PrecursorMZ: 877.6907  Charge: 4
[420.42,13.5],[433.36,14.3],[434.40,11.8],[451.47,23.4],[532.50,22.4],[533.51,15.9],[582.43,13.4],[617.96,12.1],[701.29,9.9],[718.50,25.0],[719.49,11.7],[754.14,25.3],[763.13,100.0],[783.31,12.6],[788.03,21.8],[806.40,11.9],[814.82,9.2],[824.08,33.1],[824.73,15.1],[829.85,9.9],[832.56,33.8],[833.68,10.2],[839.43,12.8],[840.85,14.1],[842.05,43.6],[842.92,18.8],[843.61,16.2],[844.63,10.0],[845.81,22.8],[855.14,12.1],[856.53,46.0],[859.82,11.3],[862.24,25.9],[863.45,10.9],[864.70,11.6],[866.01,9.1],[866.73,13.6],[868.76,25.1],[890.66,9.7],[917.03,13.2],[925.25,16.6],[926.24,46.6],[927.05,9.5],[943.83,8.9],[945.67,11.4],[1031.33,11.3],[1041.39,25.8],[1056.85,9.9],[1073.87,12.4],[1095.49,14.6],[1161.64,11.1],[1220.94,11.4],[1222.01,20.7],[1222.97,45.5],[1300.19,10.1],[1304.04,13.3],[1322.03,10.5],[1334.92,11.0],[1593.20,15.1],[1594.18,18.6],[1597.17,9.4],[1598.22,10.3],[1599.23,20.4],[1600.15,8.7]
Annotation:
  718.50 y_6+
  719.49 y_6+ isotope
  763.13 b_12++
  829.85 y_15++
  832.56 y_7+
  833.68 y_7+ isotope
  926.24 b_15++
  945.67 y_8+
  1031.33 b_17++
  1056.85 y_19++
  1095.49 b_18++
  1161.64 y_10+
  1222.97 b_9+
Best hit: [TMTpro]-GSLSTTSHFSSQPQTPIQGTSELNPFSDPR
Certainty: very likely, 90%
Other possibilities: nothing close
Modified residues: a TMTpro tag on the N-terminus | Formula: C145[13C]7H236N40[15N]2O53 | Calculated mass: 3506.7238 Da | Error: +2.8 ppm | Backbone bonds with an ion: 10 of 29 | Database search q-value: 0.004 | From protein: Runt-related transcription factor 3 (RUNX3, Q13761) | Location: 217-246 | Organism: Homo sapiens | Order not fixed by the main ion series: G1-F9, P13-T15, P16-I17, G19-T20, S21-E22, P25-R30

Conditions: Species of origin: Homo sapiens. The study maps protein targets of stereochemically defined, alkyne-tagged tryptoline acrylamide electrophiles (stereoprobes) in human cancer cells. It combines protein-directed and cysteine-directed activity-based protein profiling of compound-treated cells. Each run appears to combine several compound treatments in one multiplexed sample. The sample: strain: Ramos; material: cells. Cleavage enzyme: trypsin. How were the ions fragmented? By CID. Fragment tolerance: 0.5 m/z.